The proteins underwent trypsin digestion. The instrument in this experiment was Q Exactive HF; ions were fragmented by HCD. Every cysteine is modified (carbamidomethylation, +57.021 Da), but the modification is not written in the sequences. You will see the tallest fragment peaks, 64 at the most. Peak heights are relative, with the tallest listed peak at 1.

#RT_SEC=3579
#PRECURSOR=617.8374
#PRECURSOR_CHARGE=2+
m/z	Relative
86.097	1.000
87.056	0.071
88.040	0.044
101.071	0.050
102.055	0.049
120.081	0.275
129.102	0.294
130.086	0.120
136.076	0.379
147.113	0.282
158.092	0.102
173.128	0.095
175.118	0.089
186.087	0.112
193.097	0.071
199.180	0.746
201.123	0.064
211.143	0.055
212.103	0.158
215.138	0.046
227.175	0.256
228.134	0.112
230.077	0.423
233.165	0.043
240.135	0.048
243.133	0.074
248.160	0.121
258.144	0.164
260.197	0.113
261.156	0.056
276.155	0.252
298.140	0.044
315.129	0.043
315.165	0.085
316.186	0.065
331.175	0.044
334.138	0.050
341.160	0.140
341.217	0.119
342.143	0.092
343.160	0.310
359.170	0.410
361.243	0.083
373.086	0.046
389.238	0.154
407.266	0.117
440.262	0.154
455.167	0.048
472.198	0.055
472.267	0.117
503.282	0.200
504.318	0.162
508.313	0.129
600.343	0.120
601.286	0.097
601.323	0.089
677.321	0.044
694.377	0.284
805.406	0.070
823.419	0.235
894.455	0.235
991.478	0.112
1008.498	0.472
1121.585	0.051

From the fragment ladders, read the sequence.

Precursor m/z 617.8374 at 2+ works out to 1233.660 Da neutral mass.

y series, read from the C-terminus, starting from water plus a proton (19.018):
y1 147.113: +128.095 = K
y2 248.160: +101.047 = T
y3 361.243: +113.083 = L/I
y4 508.313: +147.070 = F
y ion 694.377: +186.064 = tentatively W, or A + D, or E + G, order unknown
y ion 823.419: +129.042 = E
y ion 894.455: +71.036 = A
y ion 1008.498: +114.043 = N
y ion 1121.585: +113.087 = L/I
MH+ - last y ion: 113.08 = L/I

b series, read from the N-terminus, beginning at a proton (1.007):
b2 227.175: +226.168 = a gap consistent with L/I + L/I
b3 341.217: +114.042 = N

Together the steps give LLNAE<gap 186.064>FLTK, with each open stretch written as its mass. L is written for L/I.

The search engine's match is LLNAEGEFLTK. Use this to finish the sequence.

- GE: calculated 186.064, observed 186.064
Its calculated mass is 1233.661 Da, and the precursor gives 1233.660.

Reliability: 0.99
Peak identities: imm L/I = 86.10, imm N = 87.06, imm E = 102.06, imm F = 120.08, y1-18 = 129.10, y1-17 = 130.09, y1 = 147.11, NA-28 internal = 158.09, NA internal = 186.09, a2 = 199.18, LT internal = 215.14, b2 = 227.18, LN internal = 228.13, y2 = 248.16, NAE internal = 315.13, GEF internal = 334.14, b3 = 341.22, y3 = 361.24, y4 = 508.31, y6 = 694.38, y7-18 = 805.41, y7 = 823.42, y8 = 894.46, y9-17 = 991.48, y9 = 1008.50, y10 = 1121.59